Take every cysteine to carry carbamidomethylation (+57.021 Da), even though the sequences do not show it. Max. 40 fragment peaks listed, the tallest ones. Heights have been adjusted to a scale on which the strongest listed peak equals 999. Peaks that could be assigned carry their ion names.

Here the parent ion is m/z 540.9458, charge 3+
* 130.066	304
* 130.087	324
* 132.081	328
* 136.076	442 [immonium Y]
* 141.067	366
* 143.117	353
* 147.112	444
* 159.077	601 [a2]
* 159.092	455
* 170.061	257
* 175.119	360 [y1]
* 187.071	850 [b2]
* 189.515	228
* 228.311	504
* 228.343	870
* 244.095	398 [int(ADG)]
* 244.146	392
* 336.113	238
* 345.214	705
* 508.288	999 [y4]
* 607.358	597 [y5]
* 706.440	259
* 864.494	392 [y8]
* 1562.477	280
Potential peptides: {"GEADGLDVGTVVGLYR": "90%"}
Mods: none
Chemical formula: C70H113N19O25
Intensity explained: 42%
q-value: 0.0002
Organism: Kingella kingae
Precursor neutral mass: 1619.816 Da

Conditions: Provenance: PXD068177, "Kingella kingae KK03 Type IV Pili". The sample is from Kingella kingae PYKK081. Experimental condition: strain: KK03; genotype: wild type; material: purified type IV pili; medium: chocolate agar. Proteins were proteolysed with trypsin. Acquisition instrument: Orbitrap Exploris 480.